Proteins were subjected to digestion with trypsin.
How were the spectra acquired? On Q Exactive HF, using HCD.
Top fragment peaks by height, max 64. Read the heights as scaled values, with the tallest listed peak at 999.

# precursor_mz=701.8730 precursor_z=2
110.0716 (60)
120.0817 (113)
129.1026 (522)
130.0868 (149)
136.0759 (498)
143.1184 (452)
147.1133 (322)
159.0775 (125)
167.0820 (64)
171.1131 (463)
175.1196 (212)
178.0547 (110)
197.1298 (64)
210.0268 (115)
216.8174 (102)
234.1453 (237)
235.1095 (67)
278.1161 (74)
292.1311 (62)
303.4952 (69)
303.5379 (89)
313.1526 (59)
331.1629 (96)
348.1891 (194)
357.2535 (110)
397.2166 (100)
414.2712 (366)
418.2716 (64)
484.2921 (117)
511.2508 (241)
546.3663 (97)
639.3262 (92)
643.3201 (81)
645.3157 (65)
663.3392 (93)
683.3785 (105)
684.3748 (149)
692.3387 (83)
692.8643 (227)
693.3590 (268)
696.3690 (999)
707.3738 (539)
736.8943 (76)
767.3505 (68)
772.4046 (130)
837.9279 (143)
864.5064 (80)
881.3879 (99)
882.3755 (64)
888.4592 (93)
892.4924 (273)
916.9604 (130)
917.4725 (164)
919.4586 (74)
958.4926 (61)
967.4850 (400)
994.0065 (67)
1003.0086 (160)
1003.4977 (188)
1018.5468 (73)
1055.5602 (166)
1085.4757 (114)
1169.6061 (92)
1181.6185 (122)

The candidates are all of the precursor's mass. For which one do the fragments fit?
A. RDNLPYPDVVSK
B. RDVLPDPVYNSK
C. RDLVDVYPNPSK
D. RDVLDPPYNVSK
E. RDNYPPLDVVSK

B; RDVLPDPVYNSK. Matches (b and y ions) = 3 for A, 12 for B, 6 for C, 8 for D and 3 for E.

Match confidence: 99%
Peak identities: 129.1026 y1-H2O, 130.0868 y1-NH3, 136.0759 imm(Y), 147.1133 y1, 197.1298 PV internal, 234.1453 y2, 278.1161 YN internal, 331.1629 y3-NH3, 348.1891 y3, 397.2166 b7++, 484.2921 b4, 511.2508 y4, 692.8643 precursor-H2O++, 693.3590 precursor-NH3++, 696.3690 b6, 707.3738 y6, 892.4924 b8, 919.4586 y8, 1055.5602 b9, 1169.6061 b10